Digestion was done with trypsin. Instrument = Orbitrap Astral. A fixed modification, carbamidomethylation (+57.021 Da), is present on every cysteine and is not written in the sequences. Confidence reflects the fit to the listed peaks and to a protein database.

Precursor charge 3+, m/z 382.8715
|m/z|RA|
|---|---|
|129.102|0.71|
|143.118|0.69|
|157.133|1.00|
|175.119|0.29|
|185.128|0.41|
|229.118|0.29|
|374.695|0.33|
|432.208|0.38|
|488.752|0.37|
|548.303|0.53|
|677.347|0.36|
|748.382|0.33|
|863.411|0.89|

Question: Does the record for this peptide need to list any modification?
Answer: No modification to report.

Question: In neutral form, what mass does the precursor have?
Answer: 1145.593 Da, calculated as (m/z − 1.00728) × 3.

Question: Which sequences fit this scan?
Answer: VALDAETDKGK
Probability: 0.99
Other candidates: none

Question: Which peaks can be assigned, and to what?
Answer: y1-18 (129.102), a2 (143.118), internal AL-28 (157.133), internal AL (185.128), internal LD (229.118), y7(2+) (374.695), y8(2+) (432.208), y9(2+) (488.752), y5 (548.303), y6 (677.347), y7 (748.382), y8 (863.411)

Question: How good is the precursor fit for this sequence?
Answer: By calculation the m/z is 382.8715, which means an error of -0.1 ppm.